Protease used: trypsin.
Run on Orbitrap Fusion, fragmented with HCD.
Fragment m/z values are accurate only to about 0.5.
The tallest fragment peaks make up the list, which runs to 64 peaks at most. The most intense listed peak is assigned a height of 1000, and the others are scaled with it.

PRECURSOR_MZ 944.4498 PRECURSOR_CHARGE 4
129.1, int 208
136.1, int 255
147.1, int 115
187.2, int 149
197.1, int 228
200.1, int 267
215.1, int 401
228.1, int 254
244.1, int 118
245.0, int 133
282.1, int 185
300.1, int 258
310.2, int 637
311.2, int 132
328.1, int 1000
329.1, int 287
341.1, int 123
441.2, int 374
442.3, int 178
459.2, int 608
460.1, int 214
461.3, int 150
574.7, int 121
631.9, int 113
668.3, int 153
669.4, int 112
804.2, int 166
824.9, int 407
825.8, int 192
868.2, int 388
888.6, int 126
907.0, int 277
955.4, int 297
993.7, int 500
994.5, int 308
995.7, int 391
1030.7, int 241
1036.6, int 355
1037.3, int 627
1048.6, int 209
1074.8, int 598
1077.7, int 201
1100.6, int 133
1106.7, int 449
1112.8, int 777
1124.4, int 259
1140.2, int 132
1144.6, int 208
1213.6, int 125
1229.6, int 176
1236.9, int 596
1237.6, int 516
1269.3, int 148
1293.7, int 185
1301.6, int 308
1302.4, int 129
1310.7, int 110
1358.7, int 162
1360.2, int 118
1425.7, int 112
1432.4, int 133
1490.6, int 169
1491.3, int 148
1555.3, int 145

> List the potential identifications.
[Acetyl]-ATLLNLEDFDEPETRPDTSYYNTDKTMLPAGSK
Confidence: 0.99
Next best: none in contention

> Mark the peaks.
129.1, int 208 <y1-H2O+>
136.1, int 255 <imm Y>
147.1, int 115 <y1+>
187.2, int 149 <a2+>
197.1, int 228 <b2-H2O+>
200.1, int 267 <none>
215.1, int 401 <b2+>
228.1, int 254 <none>
244.1, int 118 <none>
245.0, int 133 <none>
282.1, int 185 <none>
300.1, int 258 <a3+>
310.2, int 637 <b3-H2O+>
311.2, int 132 <none>
328.1, int 1000 <b3+>
329.1, int 287 <none>
341.1, int 123 <none>
441.2, int 374 <b4+>
442.3, int 178 <none>
459.2, int 608 <y5+>
460.1, int 214 <y5+ M+1>
461.3, int 150 <none>
574.7, int 121 <none>
631.9, int 113 <y12++>
668.3, int 153 <b6+>
669.4, int 112 <none>
804.2, int 166 <y8+>
824.9, int 407 <y22+++>
825.8, int 192 <none>
868.2, int 388 <y23+++>
888.6, int 126 <none>
907.0, int 277 <none>
955.4, int 297 <y25+++>
993.7, int 500 <y26+++>
994.5, int 308 <none>
995.7, int 391 <none>
1030.7, int 241 <none>
1036.6, int 355 <y27+++>
1037.3, int 627 <none>
1048.6, int 209 <none>
1074.8, int 598 <none>
1077.7, int 201 <none>
1100.6, int 133 <none>
1106.7, int 449 <none>
1112.8, int 777 <none>
1124.4, int 259 <none>
1140.2, int 132 <none>
1144.6, int 208 <none>
1213.6, int 125 <none>
1229.6, int 176 <none>
1236.9, int 596 <y22++>
1237.6, int 516 <none>
1269.3, int 148 <none>
1293.7, int 185 <none>
1301.6, int 308 <none>
1302.4, int 129 <none>
1310.7, int 110 <none>
1358.7, int 162 <y24++>
1360.2, int 118 <none>
1425.7, int 112 <y13+>
1432.4, int 133 <y25++>
1490.6, int 169 <none>
1491.3, int 148 <none>
1555.3, int 145 <none>

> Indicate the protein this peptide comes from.
ATP-dependent 6-phosphofructokinase (pfkm.S, Q6DD69), residues 2 to 34.

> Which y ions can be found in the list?
y1, y5, y8, y12, y13, y22, y23, y24, y25, y26 and y27.

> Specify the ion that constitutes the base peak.
m/z: 328.1 | Ion: b3+ | Description: the first 3 residues (ATL), charge 1+

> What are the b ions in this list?
b2, b3, b4 and b6.